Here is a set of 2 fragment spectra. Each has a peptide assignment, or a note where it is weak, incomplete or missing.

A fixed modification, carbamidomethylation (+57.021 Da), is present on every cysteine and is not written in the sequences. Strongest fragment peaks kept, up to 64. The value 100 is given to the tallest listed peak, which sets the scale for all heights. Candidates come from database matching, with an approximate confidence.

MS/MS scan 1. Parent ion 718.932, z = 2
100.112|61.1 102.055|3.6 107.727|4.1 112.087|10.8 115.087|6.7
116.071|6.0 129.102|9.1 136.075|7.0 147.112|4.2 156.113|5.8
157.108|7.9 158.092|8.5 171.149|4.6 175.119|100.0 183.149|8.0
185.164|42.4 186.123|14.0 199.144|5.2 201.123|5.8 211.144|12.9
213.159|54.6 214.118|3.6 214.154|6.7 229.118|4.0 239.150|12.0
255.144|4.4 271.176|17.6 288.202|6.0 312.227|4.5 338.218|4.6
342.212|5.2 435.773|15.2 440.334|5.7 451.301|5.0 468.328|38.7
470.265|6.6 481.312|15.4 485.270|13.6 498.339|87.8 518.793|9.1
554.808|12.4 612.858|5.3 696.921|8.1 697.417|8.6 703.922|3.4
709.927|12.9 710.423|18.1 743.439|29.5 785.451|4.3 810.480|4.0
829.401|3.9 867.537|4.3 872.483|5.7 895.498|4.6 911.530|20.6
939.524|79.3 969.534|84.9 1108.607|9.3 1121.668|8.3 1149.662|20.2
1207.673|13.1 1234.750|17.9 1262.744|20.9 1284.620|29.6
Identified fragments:
- imm(E), 102.055
- imm(R-NH3), 112.087
- y1-H2O, 157.108
- y1-NH3, 158.092
- internal VV-CO, 171.149
- y1, 175.119
- internal PL-CO, 183.149
- a2, 185.164
- internal VV, 199.144
- internal PL, 211.144
- b2, 213.159
- y2-NH3, 271.176
- y2, 288.202
- b3, 312.227
- a4, 440.334
- b4-NH3, 451.301
- b4, 468.328
- b9^2, 470.265
- y4-NH3, 481.312
- y9^2, 485.270
- y4, 498.339
- b10^2, 518.793
- y10-NH3^2, 554.808
- y11^2, 612.858
- p-H2O^2, 709.927
- p-NH3^2, 710.423
- y7, 785.451
- b8, 810.480
- y8, 872.483
- a9, 911.530
- b9, 939.524
- y9, 969.534
- y10-NH3, 1108.607
- a11, 1121.668
- b11, 1149.662
- y11-NH3, 1207.673
- a12, 1234.750
- b12, 1262.744
Top candidate: IVVRPSGTEPLLR, 75%

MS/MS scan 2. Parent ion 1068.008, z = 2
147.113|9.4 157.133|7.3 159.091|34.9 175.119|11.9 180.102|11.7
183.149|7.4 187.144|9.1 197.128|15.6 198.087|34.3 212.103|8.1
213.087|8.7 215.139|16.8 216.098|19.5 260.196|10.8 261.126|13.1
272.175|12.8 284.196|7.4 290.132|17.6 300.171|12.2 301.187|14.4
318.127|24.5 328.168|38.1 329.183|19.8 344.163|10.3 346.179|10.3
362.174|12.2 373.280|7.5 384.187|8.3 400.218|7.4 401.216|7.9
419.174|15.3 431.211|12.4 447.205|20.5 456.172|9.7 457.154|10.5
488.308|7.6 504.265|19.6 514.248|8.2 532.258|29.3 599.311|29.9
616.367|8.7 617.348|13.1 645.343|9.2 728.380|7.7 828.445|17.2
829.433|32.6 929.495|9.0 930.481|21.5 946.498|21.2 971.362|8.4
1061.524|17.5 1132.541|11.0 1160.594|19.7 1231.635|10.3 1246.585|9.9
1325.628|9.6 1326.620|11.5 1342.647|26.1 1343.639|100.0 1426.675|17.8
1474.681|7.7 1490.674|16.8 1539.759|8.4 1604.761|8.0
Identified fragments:
- y1, 147.113
- imm(W), 159.091
- a2, 187.144
- b2-H2O, 197.128
- internal PN, 212.103
- internal PD, 213.087
- b2, 215.139
- y2, 260.196
- internal IM[Oxidation], 261.126
- internal WI-CO, 272.175
- internal MW-CO, 290.132
- internal WI, 300.171
- internal MW, 318.127
- b3-H2O, 328.168
- b3, 346.179
- y3, 373.280
- internal TMW, 419.174
- internal MWI, 431.211
- internal WIM[Oxidation], 447.205
- internal PDQ[Deamidated]D, 457.154
- y4, 488.308
- a4, 504.265
- b4-H2O, 514.248
- b4, 532.258
- y5, 617.348
- b5, 645.343
- b6-CH4SO, 728.380
- y7, 829.433
- y8, 930.481
- y10, 1132.541
- y11, 1246.585
- y12-H2O, 1325.628
- y12-H2O iso1, 1326.620
- y12, 1343.639
- y13-CH4SO, 1426.675
- y13, 1490.674
- y14-CH4SO, 1539.759
Top candidate: LTMWIM[Oxidation]PNSDTPDQ[Deamidated]DLLK, 80%

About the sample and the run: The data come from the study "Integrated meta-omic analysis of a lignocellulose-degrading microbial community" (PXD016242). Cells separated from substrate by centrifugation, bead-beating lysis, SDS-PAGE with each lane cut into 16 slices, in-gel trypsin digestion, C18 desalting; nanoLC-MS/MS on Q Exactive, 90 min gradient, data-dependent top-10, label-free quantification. Conditions of this sample: organism: SEM1b microbial consortium (Ruminiclostridium thermocellum, Coprothermobacter proteolyticus, Methanothermobacter thermautotrophicus and others); material: cells from culture; medium: spruce cellulose medium; time: 18 h. The peptides come from proteins digested with trypsin. Run on Q Exactive, fragmented with HCD.